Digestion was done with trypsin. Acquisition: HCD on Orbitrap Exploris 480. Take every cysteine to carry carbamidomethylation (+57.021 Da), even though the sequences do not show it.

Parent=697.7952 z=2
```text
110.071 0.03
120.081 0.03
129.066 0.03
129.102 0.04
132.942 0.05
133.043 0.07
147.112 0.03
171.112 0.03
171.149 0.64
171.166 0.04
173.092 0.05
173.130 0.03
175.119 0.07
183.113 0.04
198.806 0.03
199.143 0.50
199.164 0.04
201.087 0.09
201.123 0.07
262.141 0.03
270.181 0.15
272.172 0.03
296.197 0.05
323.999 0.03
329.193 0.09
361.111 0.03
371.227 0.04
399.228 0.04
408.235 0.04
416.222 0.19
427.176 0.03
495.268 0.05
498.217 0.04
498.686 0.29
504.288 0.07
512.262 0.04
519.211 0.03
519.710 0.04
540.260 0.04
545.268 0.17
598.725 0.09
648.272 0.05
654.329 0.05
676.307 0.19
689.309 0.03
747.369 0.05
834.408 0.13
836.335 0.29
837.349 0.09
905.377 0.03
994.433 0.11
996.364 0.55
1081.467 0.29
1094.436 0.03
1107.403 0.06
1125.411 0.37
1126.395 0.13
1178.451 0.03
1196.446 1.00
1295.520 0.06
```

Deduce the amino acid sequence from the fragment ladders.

At charge 2+, a precursor m/z of 697.7952 gives a neutral mass of 1393.576 Da.

y ladder from the C-terminus, baseline water + proton = 19.018:
y1 175.119: +156.101 = R
y2 272.172: +97.053 = P
y3 329.193: +57.021 = G
y4 416.222: +87.029 = S
y5 545.268: +129.046 = E
y6 676.307: +131.039 = M
y7 836.335: +160.028 = C(+57.02)
y8 996.364: +160.029 = C(+57.02)
y9 1125.411: +129.047 = E
y10 1196.446: +71.035 = A
y11 1295.520: +99.074 = V
Last y -> MH+ (whole peptide): 99.06 = V

b ladder as read from the N-terminus, with a proton (1.007) as the base:
b2 199.143: +198.136 = perhaps V + V
b3 270.181: +71.038 = A
b4 399.228: +129.047 = E

The spectrum matches VVAECCMESGPR, whose calculated mass is 1393.579 Da.

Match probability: 99%
Ions assigned: y1 (175.12) | y2 (272.17) | y3 (329.19) | y4 (416.22) | y5 (545.27) | y6 (676.31) | y7 (836.34) | y8 (996.36) | y8++ (498.69) | y9 (1125.41) | y10 (1196.45) | y10++ (598.73) | y11 (1295.52) | y11++ (648.27) | b2 (199.14) | b3 (270.18) | b4 (399.23) | y9-H2O (1107.40) | y10-H2O (1178.45) | a2 (171.15) | a4 (371.23) | VA internal (171.11) | AE-CO internal (173.09) | AE internal (201.09) | immonium C(cam) (133.04)